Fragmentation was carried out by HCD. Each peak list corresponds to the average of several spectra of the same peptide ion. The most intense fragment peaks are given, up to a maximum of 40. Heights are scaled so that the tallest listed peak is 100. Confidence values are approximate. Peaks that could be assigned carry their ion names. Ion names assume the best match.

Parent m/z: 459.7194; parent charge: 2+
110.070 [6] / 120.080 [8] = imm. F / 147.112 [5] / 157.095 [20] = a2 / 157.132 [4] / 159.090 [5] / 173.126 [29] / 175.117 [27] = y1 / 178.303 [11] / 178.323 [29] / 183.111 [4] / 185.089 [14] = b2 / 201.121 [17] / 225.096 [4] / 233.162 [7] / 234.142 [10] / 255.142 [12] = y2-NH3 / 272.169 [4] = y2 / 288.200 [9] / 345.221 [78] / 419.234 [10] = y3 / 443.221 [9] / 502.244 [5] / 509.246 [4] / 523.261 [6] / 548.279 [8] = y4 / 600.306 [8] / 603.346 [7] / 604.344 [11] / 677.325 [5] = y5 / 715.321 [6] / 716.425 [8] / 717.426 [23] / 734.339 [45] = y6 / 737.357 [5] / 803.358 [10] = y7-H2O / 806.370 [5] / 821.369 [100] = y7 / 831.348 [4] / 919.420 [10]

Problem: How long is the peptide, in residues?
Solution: 8 residues.

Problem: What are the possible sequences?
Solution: PSGEEFPR
Probability correct: 99%

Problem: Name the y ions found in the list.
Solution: y1, y2, y3, y4, y5, y6 and y7.